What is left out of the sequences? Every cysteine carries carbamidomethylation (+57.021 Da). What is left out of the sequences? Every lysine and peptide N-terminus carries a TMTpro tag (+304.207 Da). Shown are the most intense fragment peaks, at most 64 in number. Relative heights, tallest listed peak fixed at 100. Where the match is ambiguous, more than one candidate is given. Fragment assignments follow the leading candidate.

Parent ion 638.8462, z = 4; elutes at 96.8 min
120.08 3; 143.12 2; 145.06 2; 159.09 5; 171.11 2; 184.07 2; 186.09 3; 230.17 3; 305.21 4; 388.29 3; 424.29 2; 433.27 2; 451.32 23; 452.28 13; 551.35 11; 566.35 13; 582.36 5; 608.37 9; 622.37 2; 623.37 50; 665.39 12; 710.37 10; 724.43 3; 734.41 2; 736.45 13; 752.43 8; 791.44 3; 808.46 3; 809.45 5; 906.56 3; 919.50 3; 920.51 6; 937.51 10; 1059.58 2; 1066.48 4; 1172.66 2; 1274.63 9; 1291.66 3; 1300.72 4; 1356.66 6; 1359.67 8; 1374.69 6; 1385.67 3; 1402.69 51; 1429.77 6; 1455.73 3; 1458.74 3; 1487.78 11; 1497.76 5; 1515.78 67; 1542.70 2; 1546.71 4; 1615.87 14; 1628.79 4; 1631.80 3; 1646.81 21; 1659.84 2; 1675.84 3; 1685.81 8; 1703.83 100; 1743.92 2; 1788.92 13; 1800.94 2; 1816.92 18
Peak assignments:
y1: 451.32
y2: 566.35
y3: 623.37
y4: 736.45
y6: 906.56
y10: 1429.77
y12: 1615.87
y13: 1743.92
y14: 1800.94
b1: 452.28
b2: 551.35
b3: 608.37
b4: 665.39
b5: 752.43
b6: 809.45
b7: 937.51
b10: 1274.63
b11: 1402.69
b12: 1515.78
b13: 1646.81
b14: 1703.83
b15: 1816.92
b5-H2O: 734.41
b6-H2O: 791.44
b7-H2O: 919.50
b11-NH3: 1385.67
b12-H2O: 1497.76
b13-H2O: 1628.79
b14-H2O: 1685.81
a1: 424.29
a5: 724.43
a11: 1374.69
a12: 1487.78
a14: 1675.84
a15: 1788.92
internal GL-CO: 143.12
internal GS: 145.06
internal GL: 171.11
internal GQ: 186.09
imm F: 120.08
whole tag: 305.21
Rank 1: FVGGSGQVSEQIMGLLGDK with a sodium ion in place of a proton (+21.982 Da) (unlocalised)
Est. probability: 90%
Measured neutral mass: 2551.356 Da

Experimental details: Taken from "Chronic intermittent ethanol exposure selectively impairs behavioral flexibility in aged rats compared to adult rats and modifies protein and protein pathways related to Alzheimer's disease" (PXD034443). Organism of origin: Rattus norvegicus. Sample conditions: material: hippocampus; time: aged (70 weeks old at start); tmt mix: ethanol gavage and water gavage rats; fraction: 12. The protein sample was treated with trypsin for digestion. The spectra were recorded on Q Exactive HF.